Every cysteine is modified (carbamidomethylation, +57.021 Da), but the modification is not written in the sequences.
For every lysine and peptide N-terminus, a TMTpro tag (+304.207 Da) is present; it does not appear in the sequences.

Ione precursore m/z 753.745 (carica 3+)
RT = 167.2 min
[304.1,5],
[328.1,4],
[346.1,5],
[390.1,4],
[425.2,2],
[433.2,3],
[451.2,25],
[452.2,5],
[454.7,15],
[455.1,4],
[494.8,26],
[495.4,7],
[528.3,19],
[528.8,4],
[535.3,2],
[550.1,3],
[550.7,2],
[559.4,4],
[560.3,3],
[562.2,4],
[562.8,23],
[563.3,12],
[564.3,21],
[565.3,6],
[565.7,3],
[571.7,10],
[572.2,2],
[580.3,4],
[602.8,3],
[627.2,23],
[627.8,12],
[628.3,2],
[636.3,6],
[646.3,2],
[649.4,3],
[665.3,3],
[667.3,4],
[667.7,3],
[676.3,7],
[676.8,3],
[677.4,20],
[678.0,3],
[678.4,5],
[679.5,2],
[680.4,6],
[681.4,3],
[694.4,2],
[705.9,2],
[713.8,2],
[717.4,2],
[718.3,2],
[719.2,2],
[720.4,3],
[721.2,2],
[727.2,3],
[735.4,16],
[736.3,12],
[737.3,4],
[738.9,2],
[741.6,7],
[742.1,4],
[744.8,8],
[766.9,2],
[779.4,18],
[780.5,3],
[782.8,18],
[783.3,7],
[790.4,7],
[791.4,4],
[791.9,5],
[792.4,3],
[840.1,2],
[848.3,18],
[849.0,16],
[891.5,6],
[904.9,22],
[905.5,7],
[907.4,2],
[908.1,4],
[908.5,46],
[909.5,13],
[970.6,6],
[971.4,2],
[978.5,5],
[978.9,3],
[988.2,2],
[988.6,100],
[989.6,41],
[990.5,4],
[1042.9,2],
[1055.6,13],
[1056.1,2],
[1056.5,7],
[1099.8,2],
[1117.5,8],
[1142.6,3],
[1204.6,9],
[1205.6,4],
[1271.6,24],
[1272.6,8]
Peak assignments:
m/z 304.1: y(2) +ER
m/z 451.2: y(3) +F
m/z 564.3: y(4) +L
m/z 677.4: y(5) +I
m/z 891.5: y(7) +TI
m/z 988.6: y(8) +P
m/z 494.8: y(8)^2+
m/z 1117.5: y(9) +E
m/z 559.4: y(9)^2+
m/z 1204.6: y(10) +S
m/z 602.8: y(10)^2+
m/z 680.4: b(3) +FID
m/z 779.4: b(4) +V
m/z 908.5: b(5) +E
m/z 1055.6: b(6) +F
m/z 528.3: b(6)^2+
m/z 1142.6: b(7) +S
m/z 1271.6: b(8) +E
m/z 735.4: b(10)^2+ +PT
m/z 791.9: b(11)^2+ +I
m/z 433.2: y(3)-H2O
m/z 627.2: b(8)-H2O^2+
m/z 782.8: b(11)-H2O^2+
m/z 848.3: b(12)^2+ or y(14)^2+
m/z 904.9: b(13)^2+ or y(15)^2+
m/z 681.4: b(3) isotope
m/z 780.5: b(4) isotope
m/z 909.5: b(5) isotope
m/z 989.6: y(8) isotope
m/z 1205.6: y(10) isotope
m/z 1272.6: b(8) isotope
Leading candidate: FIDVEFSEPTIILFER - confident
Modified residues: only the fixed ones | Molecular formula: C101[13C]7H164N20[15N]2O30 | Monoisotopic mass: 2258.2159 Da | Explained intensity: 62% | Bonds covered: 12 of 15 | Protein match: Beta/gamma crystallin domain-containing protein 1 (CRYBG1, Q9Y4K1) | Location: 1902-1917 | Taxon: Homo sapiens | Neutral mass: 2258.213 Da | Order not fixed by the main ion series: F1-D3, E15-R16

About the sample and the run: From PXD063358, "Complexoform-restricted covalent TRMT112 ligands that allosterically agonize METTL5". The sample comes from Homo sapiens. Conditions of this sample: strain: Ramos; material: cells; extract: streptavidin enrichment of probe-labelled proteins (protein-directed ABPP); method: TMT multiplex, MS3, Orbitrap; multiplexed conditions: DMSO or competitors FWG-1A, FWG-1B, FWG-2A, FWG-2B (50 µM, 3 h) followed by alkyne probes FWG-3A, FWG-3B, FWG-4A, FWG-4B (10 µM, 1 h); fraction: 07. Digest: trypsin. Fragmentation mode: CID. MS2 resolution: low (0.5 m/z tolerance).